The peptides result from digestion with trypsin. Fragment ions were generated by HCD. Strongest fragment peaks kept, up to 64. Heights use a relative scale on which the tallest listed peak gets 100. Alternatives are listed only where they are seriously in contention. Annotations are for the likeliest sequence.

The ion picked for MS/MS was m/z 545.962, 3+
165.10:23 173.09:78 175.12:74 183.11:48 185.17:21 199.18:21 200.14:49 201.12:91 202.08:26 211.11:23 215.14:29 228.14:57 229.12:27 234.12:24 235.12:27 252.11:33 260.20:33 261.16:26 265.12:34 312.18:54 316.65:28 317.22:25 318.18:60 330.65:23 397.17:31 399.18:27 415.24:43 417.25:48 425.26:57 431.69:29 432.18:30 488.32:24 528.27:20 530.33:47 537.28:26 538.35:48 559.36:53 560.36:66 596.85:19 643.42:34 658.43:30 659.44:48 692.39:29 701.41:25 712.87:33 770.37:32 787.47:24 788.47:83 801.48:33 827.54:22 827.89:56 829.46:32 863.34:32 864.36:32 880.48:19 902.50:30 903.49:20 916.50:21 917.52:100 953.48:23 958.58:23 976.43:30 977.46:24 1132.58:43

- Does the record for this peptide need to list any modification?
  No reportable modification.

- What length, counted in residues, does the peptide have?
  It contains 15 residues.

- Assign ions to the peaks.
  y2+ at 261.16, y3+ at 318.18, b6-H2O++ at 330.65, y4+ at 417.25, b8-H2O++ at 431.69, b8-NH3++ at 432.18, y5+ at 530.33, y11++ at 596.85, y6+ at 643.42, y8+ at 827.54, y9+ at 958.58, b9-NH3+ at 976.43

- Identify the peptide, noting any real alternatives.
  QNSNPHMAIILVGNK
Certainty: 0.99
Other candidates: nothing close
Apparently also in the isolation window: LNFQTENSYILHR, 3+, precursor 545.62. Ions: y1+ at 175.12, b2+ at 228.14, y2+ at 312.18, y3+ at 425.26, y4+ at 538.35, y5+ at 701.41, y9+ at 1132.58